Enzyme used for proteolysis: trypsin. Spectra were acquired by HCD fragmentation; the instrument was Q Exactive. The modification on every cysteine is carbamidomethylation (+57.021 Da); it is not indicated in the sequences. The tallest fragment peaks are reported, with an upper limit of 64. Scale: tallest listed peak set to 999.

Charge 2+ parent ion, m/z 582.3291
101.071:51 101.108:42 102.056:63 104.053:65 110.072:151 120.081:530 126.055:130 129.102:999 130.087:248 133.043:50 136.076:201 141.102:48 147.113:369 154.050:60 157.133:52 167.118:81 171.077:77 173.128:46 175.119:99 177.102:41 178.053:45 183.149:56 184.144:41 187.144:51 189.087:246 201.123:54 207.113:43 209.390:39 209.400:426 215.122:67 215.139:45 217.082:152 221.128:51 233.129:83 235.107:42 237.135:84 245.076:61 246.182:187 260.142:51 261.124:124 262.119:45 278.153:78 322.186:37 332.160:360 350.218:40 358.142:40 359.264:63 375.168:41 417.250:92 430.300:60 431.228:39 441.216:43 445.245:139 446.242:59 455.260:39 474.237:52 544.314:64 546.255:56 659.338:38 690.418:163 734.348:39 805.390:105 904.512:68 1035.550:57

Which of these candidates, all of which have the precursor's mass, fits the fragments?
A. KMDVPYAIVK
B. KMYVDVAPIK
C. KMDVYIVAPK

A fits best.

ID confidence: 99%
What each peak is: a1 at 101.108, imm M at 104.053, y1-H2O at 129.102, y1-NH3 at 130.087, imm Y at 136.076, y1 at 147.113, y2 at 246.182, b2 at 260.142, int PYA at 332.160, b3-NH3 at 358.142, y3 at 359.264, b3 at 375.168, y4 at 430.300, int VPYA at 431.228, int PYAI at 445.245, a4 at 446.242, b4 at 474.237, int PYAIV at 544.314, y6 at 690.418, b6 at 734.348, b7 at 805.390, y8 at 904.512, y9 at 1035.550